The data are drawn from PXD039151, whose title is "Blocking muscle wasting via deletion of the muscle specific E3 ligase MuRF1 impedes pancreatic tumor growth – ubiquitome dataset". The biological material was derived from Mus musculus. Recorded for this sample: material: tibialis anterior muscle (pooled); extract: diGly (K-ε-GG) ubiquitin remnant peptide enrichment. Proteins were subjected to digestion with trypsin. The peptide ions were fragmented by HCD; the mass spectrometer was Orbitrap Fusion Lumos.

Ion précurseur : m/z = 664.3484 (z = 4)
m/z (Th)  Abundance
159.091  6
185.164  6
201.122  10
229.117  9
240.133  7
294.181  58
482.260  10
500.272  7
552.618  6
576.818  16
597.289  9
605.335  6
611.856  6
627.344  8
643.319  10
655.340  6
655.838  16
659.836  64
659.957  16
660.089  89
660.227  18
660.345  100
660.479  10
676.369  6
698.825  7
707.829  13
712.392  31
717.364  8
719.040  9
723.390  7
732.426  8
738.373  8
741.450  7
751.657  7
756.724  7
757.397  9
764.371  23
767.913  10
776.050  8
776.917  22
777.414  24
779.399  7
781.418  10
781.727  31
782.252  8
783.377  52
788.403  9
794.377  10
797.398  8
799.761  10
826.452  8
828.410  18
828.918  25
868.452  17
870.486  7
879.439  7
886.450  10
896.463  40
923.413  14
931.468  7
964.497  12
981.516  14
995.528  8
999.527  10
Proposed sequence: EEKIDLSAIKIEFSKEQQEDFK (0.90)
Monoisotopic mass: 2653.3487 Da
Backbone bonds with an ion: 10 of 21
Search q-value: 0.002
Source protein: Myosin light chain 1/3, skeletal muscle isoform (Myl1, P05977)
Peak identities:
  294.181 y2
  794.377 y6
  923.413 y7
  643.319 y10^2
  707.829 y11^2
  764.371 y12^2
  828.410 y13^2
  552.618 y13^3
  719.040 y18^3
  756.724 y19^3
  500.272 b4
  886.450 b8
  999.527 b9
  698.825 y11-18^2
  482.260 b4-18
  597.289 b5-18
  797.398 b7-18
  868.452 b8-18
  981.516 b9-18
  611.856 b11-18^2
  676.369 b12-18^2
  659.836 prec-18^4
  660.089 prec-17^4
  201.122 internal LS
  229.117 internal ID
  660.345 prec-17^4 isotope
  828.918 y13^2 isotope